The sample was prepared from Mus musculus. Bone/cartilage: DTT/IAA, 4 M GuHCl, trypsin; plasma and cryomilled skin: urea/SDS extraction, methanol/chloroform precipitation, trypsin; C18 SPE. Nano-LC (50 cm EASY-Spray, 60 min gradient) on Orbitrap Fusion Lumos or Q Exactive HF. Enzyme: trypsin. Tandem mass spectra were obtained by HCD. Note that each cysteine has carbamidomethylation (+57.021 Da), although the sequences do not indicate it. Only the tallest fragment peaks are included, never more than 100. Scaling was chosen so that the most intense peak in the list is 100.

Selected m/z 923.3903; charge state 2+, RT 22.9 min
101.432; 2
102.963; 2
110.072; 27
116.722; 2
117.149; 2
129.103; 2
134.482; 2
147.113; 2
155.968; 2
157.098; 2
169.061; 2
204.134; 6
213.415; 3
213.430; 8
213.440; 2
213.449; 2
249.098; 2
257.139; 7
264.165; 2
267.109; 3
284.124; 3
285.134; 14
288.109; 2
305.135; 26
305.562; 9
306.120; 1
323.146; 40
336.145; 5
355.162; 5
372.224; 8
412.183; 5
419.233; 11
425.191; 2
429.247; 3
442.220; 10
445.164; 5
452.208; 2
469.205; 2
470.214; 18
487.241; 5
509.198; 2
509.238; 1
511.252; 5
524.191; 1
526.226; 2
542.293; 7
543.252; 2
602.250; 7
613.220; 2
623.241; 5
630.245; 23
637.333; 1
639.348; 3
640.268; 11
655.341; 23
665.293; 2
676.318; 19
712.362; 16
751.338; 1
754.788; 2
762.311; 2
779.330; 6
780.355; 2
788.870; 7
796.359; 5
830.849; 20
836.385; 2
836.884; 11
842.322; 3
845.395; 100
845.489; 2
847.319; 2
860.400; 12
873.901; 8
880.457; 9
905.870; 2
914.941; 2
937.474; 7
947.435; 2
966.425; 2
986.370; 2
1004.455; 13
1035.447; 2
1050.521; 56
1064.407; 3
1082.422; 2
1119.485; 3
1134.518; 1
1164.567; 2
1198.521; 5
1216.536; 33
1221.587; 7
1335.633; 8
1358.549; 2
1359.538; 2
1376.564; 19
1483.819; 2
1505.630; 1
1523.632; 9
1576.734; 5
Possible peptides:
* GQHFCPDGSPSPCHEK[Label:13C(6)], very high
PTMs: a heavy SILAC label on K16; Calculated mass: 1844.7666 Da; Explained intensity: 42%; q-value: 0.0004; Observed mass: 1844.766 Da; Order not shown by the fragments: G1-Q2, P10-S11, P12-C13, H14-E15
Ion assignments:
imm. H	110.07
b2-NH3	169.06
y2-H2O	264.17
b3-H2O	305.14
b3-NH3	306.12
b3	323.15
y3	419.23
a4	442.22
int(HFC)	445.16
b4-H2O	452.21
b4	470.21
int(PCHE)	524.19
a5	602.25
b5-NH3	613.22
b5	630.25
y5	676.32
y14^2	830.85
b7	842.32
b15^2	847.32
y7	860.40
y8	947.44
b9	986.37
y9	1004.46
y10	1119.49
y11-H2O	1198.52
y11	1216.54
y12-H2O	1358.55
y12-NH3	1359.54
y12	1376.56
y13-H2O	1505.63
y13	1523.63